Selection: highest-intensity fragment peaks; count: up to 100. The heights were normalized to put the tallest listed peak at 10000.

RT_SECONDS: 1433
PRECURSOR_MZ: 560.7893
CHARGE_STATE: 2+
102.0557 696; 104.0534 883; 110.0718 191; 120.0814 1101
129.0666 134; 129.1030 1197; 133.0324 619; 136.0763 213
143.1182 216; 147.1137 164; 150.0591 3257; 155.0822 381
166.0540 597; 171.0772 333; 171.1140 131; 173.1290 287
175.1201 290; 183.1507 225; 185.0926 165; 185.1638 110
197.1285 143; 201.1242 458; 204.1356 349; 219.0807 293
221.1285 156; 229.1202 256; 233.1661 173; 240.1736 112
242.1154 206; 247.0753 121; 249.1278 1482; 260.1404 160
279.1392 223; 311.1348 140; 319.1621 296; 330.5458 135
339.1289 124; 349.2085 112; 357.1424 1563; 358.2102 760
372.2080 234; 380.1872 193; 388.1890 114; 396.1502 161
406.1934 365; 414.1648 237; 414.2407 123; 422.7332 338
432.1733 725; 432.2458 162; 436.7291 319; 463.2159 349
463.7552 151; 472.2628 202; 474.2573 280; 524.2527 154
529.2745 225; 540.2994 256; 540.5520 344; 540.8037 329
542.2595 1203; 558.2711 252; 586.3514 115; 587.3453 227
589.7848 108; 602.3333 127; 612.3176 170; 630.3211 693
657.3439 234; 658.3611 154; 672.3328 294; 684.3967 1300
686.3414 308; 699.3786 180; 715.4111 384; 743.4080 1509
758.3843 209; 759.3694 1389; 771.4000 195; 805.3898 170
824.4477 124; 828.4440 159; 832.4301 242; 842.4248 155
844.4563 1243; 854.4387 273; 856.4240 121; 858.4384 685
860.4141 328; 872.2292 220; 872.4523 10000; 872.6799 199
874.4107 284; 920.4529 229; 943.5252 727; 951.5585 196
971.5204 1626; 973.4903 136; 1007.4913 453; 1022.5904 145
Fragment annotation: 150.0591 y1 +M; 249.1278 y2 +V; 920.4529 y8; 1007.4913 y9 +S; 201.1242 b2 +LS; 529.2745 b5 +GRD; 630.3211 b6 +T; 743.4080 b7 +L; 372.2080 b7^2+; 872.4523 b8 +E; 436.7291 b8^2+; 971.5204 b9 +V; 612.3176 b6-18; 854.4387 b8-18; 173.1290 a2; 715.4111 a7; 844.4563 a8; 943.5252 a9; 229.1202 int EV; 102.0557 imm(E); 104.0534 imm(M)
Interpretation: LSGRDTLEVM
Probability correct: 99%
Monoisotopic mass: 1119.5594 Da
Cleavages seen: 7 of 9
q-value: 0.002
Observed mass: 1119.564 Da
Stretches of unproven order: G3-D5

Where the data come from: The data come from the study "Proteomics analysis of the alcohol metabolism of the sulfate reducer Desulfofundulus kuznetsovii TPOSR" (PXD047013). Organism of origin: Desulfofundulus sp. TPOSR. Conditions of this sample: strain: TPOSR (DSM 110707); genome: GCF_011393055.1; material: cells; treatment: methanol (20 mM) as electron donor; time: mid-exponential phase. Proteins were proteolysed with trypsin. Run on Orbitrap Exploris 480, fragmented with HCD.